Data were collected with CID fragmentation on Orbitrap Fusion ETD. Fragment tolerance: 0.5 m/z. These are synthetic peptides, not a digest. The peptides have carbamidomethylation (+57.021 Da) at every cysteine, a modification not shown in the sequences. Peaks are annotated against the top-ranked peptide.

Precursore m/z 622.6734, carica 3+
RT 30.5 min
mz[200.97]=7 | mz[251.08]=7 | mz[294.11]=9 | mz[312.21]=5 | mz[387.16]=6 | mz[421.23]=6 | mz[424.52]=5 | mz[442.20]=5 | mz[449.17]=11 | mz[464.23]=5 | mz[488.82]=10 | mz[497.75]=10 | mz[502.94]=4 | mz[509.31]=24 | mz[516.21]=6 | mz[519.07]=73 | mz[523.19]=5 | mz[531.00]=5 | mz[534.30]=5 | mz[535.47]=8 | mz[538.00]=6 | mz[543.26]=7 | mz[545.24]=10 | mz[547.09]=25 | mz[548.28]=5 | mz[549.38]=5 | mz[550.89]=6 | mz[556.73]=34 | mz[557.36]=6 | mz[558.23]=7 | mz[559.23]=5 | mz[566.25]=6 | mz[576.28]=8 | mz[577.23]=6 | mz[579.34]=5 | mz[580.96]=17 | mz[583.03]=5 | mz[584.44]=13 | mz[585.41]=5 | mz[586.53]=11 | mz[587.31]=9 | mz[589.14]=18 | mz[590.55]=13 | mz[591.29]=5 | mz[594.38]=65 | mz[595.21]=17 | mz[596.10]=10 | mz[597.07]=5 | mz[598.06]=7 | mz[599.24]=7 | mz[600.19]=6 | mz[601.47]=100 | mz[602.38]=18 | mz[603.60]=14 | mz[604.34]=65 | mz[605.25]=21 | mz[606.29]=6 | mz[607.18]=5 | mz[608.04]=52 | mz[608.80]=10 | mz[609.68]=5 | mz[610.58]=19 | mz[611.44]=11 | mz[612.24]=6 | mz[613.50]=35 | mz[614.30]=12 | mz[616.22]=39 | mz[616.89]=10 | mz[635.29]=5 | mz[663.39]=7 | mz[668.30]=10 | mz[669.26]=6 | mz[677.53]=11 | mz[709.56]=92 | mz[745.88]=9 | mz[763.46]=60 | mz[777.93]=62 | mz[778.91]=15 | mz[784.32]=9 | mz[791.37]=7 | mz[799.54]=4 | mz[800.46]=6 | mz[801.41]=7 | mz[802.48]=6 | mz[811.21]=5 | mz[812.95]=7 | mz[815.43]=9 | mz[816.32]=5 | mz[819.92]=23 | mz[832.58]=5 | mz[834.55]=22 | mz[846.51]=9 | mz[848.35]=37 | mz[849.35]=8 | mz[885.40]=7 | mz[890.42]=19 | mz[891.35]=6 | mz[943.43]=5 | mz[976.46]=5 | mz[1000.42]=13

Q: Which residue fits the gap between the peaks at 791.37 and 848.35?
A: The observed gap, 56.98, agrees with the residue mass of glycine (G), 57.02.

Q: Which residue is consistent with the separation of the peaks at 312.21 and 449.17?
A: The observed gap, 136.96, agrees with the residue mass of histidine (H), 137.06.

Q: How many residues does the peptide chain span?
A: Residue count: 16.

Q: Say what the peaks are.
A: y4 = 516.21 | y5 +M[Oxidation] = 663.39 | y6 +Q = 791.37 | y7 +G = 848.35 | y8 +K = 976.46 | y8++ = 488.82 | y9++ +I = 545.24 | y10++ +A = 580.96 | y11++ +A = 616.22 | y12++ +W = 709.56 | y13++ +H = 777.93 | y13+++ = 519.07 | y14++ +L = 834.55 | y14+++ = 556.73 | y15+++ +P = 589.14 | b3 +TPL = 312.21 | b4 +H = 449.17 | b5 +W = 635.29 | b8 +AAI = 890.42 | b15++ = 846.51 | b3-H2O = 294.11 | y7 iso1 = 849.35 | b8 iso1 = 891.35

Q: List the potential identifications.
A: TPLHWAAIKGQM[Oxidation]EVIR [99%]

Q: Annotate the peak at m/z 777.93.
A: The peak at m/z 777.93 is the ion y13++, which here means the last 13 residues (HWAAIKGQMEVIR), charge 2+.

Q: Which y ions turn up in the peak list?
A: y4, y5, y6, y7, y8, y9, y10, y11, y12, y13, y14 and y15.

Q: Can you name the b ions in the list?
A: b3, b4, b5, b8 and b15.